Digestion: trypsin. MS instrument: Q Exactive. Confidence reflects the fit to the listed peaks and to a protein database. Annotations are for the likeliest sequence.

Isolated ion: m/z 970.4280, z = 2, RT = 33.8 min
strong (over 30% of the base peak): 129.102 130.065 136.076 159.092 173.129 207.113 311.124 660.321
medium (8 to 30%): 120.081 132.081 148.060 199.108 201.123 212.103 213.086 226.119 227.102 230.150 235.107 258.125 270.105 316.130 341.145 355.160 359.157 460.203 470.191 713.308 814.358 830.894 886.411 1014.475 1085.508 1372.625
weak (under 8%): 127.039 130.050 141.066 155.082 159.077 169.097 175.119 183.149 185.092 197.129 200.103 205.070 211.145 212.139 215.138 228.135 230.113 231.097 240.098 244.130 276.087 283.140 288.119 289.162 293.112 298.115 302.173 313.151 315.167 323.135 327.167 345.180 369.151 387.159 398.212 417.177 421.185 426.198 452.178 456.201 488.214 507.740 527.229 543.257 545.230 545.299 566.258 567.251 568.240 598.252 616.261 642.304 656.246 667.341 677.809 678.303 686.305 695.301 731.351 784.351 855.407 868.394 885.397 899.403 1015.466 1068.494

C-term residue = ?
Glutamate, i.e. E.

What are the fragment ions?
[(148.060, "y1 +E"), (311.124, "y2 +Y"), (568.240, "y4 +WA"), (201.123, "b2 +SI"), (302.173, "b3 +T"), (545.299, "b5 +KD"), (660.321, "b6 +D"), (886.411, "b8 +PE"), (1014.475, "b9 +Q"), (507.740, "b9 2+"), (1085.508, "b10 +A"), (543.257, "b10 2+"), (1372.625, "b13 +GTE"), (130.050, "y1-H2O"), (293.112, "y2-H2O"), (642.304, "b6-H2O"), (1068.494, "b10-NH3"), (677.809, "b13-H2O 2+"), (678.303, "b13-NH3 2+"), (173.129, "a2"), (141.066, "internal GT-H2O"), (159.077, "internal GT"), (185.092, "internal DP-CO"), (197.129, "internal IT-H2O"), (199.108, "internal PE-CO"), (200.103, "internal QA"), (207.113, "internal AY-CO"), (212.103, "internal AGT-H2O"), (212.139, "internal TK-H2O"), (213.086, "internal DP"), (215.138, "internal IT"), (227.102, "internal PE"), (230.113, "internal AGT"), (230.150, "internal TK"), (231.097, "internal TE"), (235.107, "internal AY"), (244.130, "internal KD"), (258.125, "internal WA"), (288.119, "internal GTE"), (316.130, "internal EW"), (355.160, "internal PEQ"), (359.157, "internal KDD"), (417.177, "internal TEW"), (421.185, "internal WAY"), (426.198, "internal PEQA"), (460.203, "internal TKDD"), (470.191, "internal DPEQ"), (488.214, "internal TEWA"), (136.076, "immonium Y"), (159.092, "immonium W")]

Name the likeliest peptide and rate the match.
  SITKDDPEQAGTEWAYE (confidence 0.99)

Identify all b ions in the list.
b2, b3, b5, b6, b8, b9, b10 and b13.

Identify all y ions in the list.
y1, y2 and y4.